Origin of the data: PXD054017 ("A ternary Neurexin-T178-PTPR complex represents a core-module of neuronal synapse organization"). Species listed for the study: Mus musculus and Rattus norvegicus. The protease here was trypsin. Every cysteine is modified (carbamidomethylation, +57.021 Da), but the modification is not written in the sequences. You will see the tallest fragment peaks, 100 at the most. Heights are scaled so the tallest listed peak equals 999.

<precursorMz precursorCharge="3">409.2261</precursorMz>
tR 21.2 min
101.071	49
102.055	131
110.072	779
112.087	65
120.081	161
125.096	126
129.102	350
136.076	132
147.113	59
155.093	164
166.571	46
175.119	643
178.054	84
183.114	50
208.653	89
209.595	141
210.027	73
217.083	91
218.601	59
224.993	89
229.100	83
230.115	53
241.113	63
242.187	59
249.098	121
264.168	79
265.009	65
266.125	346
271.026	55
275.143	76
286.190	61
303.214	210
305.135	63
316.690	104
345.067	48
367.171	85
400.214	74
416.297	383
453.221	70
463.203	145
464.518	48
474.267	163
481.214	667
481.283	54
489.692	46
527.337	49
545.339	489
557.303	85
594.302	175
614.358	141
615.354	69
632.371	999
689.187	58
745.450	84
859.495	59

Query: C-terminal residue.
Arginine [R].

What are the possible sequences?
HQTNISELKR, 99%

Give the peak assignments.
175.119 is y1, 303.214 is y2, 416.297 is y3, 208.653 is y3++, 545.339 is y4, 632.371 is y5, 316.690 is y5++, 745.450 is y6, 859.495 is y7, 266.125 is b2, 367.171 is b3, 481.214 is b4, 241.113 is b4++, 594.302 is b5, 286.190 is y2-NH3, 264.168 is y4-H2O++, 614.358 is y5-H2O, 249.098 is b2-NH3, 463.203 is b4-H2O, 453.221 is b8-H2O++, 217.083 is int SE, 230.115 is int QT, 242.187 is int LK, 101.071 is imm(Q), 102.055 is imm(E), 110.072 is imm(H), 112.087 is imm(R-NH3)